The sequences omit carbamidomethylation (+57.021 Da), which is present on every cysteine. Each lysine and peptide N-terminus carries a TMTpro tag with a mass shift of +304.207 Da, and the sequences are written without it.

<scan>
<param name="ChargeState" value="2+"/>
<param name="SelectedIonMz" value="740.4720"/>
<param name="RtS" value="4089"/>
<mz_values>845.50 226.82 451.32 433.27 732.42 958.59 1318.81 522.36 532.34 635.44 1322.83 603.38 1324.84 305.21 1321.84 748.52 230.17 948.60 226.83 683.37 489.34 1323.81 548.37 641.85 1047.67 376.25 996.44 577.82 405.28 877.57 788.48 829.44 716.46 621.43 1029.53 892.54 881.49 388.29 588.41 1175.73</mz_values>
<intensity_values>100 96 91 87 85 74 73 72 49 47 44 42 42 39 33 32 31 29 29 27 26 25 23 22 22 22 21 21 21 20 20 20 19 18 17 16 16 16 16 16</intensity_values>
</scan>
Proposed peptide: QVAELIAK (0.99)
Modifications: only the fixed ones
Formula: C55[13C]14H120N12[15N]4O18
Monoisotopic mass: 1478.9318 Da
Error: -1.6 ppm
Intensity explained: 53%
Bonds covered: 7 of 7
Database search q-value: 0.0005
From protein: DUF1585 domain-containing protein (Bd2532, Q6MK78)
Residues: 52-59
Organism: Bdellovibrio bacteriovorus
Ion assignments:
- whole tag, 305.21
- a1, 405.28
- b1, 433.27
- y1, 451.32
- y2, 522.36
- b2, 532.34
- b3, 603.38
- y3, 635.44
- b4, 732.42
- y4, 748.52
- b5, 845.50
- y5, 877.57
- y6, 948.60
- b6, 958.59
- y7, 1047.67
Likely interfering peptide: AIVEAAGLK, 2+, precursor 740.47. Ions: b2 489.34, b3 588.41, y3 621.43, b5 788.48, y6 892.54

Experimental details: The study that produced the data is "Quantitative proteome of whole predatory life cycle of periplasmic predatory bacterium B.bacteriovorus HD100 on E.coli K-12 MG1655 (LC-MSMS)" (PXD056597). The sample under study is from Bdellovibrio bacteriovorus HD100. Experimental condition: strain: HD100 and K-12 MG1655; material: cell pellet; genotype: wild type; medium: Ca/HEPES buffer. Digestion: trypsin. Instrument used: Orbitrap Fusion Lumos.